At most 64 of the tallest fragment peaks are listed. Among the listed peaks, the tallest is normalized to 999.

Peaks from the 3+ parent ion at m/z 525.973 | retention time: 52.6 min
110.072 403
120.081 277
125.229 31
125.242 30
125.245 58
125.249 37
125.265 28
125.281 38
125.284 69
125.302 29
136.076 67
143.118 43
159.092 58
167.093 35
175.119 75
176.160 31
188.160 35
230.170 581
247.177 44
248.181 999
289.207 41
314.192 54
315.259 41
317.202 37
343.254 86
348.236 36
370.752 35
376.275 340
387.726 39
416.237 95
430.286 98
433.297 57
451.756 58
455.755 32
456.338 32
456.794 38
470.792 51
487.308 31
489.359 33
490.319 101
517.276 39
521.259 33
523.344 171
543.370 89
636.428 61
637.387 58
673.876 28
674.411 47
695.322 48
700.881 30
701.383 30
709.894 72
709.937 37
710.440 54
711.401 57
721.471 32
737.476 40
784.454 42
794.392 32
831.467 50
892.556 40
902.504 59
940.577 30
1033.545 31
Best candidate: (+229.16)-SLLMAGFH(+57.02)GK(+229.16)
Certainty: 0.75
Not ruled out: n/a
Neutral mass: 1574.897 Da
Annotated peaks:
110.072 403 H immonium
120.081 277 F immonium
125.229 31 ?
125.242 30 ?
125.245 58 ?
125.249 37 ?
125.265 28 ?
125.281 38 ?
125.284 69 ?
125.302 29 ?
136.076 67 ?
143.118 43 ?
159.092 58 ?
167.093 35 ?
175.119 75 ?
176.160 31 ?
188.160 35 ?
230.170 581 whole tag
247.177 44 ?
248.181 999 ?
289.207 41 a1
314.192 54 y3^2+
315.259 41 ?
317.202 37 b1
343.254 86 ?
348.236 36 ?
370.752 35 ?
376.275 340 y1
387.726 39 y4^2+
416.237 95 y5^2+
430.286 98 b2
433.297 57 y2
451.756 58 y6^2+
455.755 32 ?
456.338 32 ?
456.794 38 ?
470.792 51 ?
487.308 31 ?
489.359 33 ?
490.319 101 ?
517.276 39 y7^2+
521.259 33 ?
523.344 171 ?
543.370 89 b3
636.428 61 ?
637.387 58 ?
673.876 28 ?
674.411 47 b4
695.322 48 ?
700.881 30 ?
701.383 30 ?
709.894 72 ?
709.937 37 ?
710.440 54 ?
711.401 57 ?
721.471 32 ?
737.476 40 ?
784.454 42 b6-H2O
794.392 32 ?
831.467 50 y5
892.556 40 ?
902.504 59 y6
940.577 30 ?
1033.545 31 y7

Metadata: Organism(s): Gadus morhua. Sample conditions: material: liver. Protease for the digest: trypsin. Acquisition: HCD on Q Exactive.